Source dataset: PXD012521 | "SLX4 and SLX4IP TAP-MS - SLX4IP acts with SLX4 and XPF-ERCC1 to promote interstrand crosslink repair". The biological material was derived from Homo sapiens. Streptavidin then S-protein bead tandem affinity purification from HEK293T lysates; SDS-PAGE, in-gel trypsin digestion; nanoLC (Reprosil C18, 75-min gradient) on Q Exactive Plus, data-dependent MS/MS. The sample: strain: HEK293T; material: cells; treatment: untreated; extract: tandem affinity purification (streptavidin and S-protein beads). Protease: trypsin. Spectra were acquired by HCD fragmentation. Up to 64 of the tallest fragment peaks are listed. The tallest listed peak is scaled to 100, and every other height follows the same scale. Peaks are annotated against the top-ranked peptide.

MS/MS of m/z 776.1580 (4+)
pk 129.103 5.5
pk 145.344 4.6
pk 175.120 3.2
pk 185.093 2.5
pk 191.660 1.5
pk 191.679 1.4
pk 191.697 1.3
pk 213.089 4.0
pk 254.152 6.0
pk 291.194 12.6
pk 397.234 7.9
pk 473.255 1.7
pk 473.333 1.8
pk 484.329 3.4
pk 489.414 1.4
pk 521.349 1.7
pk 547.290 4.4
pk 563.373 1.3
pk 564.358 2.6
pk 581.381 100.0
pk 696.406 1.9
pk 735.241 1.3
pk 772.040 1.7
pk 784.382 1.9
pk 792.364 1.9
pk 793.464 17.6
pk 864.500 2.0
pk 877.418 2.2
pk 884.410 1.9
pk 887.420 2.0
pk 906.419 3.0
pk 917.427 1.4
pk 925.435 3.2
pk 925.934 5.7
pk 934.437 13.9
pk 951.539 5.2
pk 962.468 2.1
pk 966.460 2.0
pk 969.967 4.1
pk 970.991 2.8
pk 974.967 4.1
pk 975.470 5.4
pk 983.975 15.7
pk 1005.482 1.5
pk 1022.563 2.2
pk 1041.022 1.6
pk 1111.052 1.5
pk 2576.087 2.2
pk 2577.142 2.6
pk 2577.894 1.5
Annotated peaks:
- 175.120: y1
- 185.093: int(PD-28)
- 213.089: int(PD)
- 291.194: y5(2+)
- 397.234: y7(2+)
- 484.329: y4
- 547.290: b4
- 564.358: y5-17
- 581.381: y5
- 696.406: y6
- 784.382: b14(2+)
- 793.464: y7
- 864.500: y8
- 877.418: b16(2+)
- 925.435: b18-18(2+)
- 925.934: b18-17(2+)
- 934.437: b18(2+)
- 951.539: y9
- 962.468: b8
- 974.967: b19-18(2+)
- 975.470: b19-17(2+)
- 983.975: b19(2+)
- 1022.563: y10
Proposed sequence: VTKW[Dioxidation]QASEPAHSVNGEGGVLASAPDPPVLR
Conf.: 40%
Neutral mass: 3100.603 Da